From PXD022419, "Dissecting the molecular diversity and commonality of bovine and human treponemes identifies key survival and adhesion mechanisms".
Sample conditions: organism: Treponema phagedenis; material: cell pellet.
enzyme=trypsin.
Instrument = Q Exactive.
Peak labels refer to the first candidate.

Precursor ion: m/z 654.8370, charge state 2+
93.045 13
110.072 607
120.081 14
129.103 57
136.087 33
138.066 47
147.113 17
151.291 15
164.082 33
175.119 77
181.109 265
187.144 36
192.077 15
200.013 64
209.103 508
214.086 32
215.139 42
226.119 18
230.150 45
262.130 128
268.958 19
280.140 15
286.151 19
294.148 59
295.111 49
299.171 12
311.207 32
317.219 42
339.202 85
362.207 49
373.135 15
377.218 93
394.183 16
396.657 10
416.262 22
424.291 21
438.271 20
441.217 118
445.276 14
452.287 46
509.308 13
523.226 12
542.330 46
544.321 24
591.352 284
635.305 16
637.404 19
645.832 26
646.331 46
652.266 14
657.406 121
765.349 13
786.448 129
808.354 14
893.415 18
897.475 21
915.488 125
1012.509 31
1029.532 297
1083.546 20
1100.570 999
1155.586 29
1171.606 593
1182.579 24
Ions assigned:
110.072 → Imm-H
175.119 → y1
181.109 → a2
209.103 → b2
262.130 → b3-H2O
280.140 → b3
286.151 → y2-NH3
373.135 → internal NEE
394.183 → b4
416.262 → y3
523.226 → b5
544.321 → y4
645.832 → precursor-H2O 2+
652.266 → b6
657.406 → y5
765.349 → b7
786.448 → y6
893.415 → b8
897.475 → y7-H2O
915.488 → y7
1012.509 → y8-NH3
1029.532 → y8
1083.546 → y9-NH3
1100.570 → y9
1171.606 → y10
Leading candidate: HAANEELQLQR (confidence 0.99)
Molecular formula: C54H89N19O19; Calculated monoisotopic mass: 1307.6582 Da; Mass error: +0.9 ppm; Bond coverage: 9 of 10; Protein match: Band 7 domain-containing protein (FUT82_07710, A0A0B7H018); Location: 235-245; Measured neutral mass: 1307.659 Da; Order not fixed by the main ion series: L9-Q10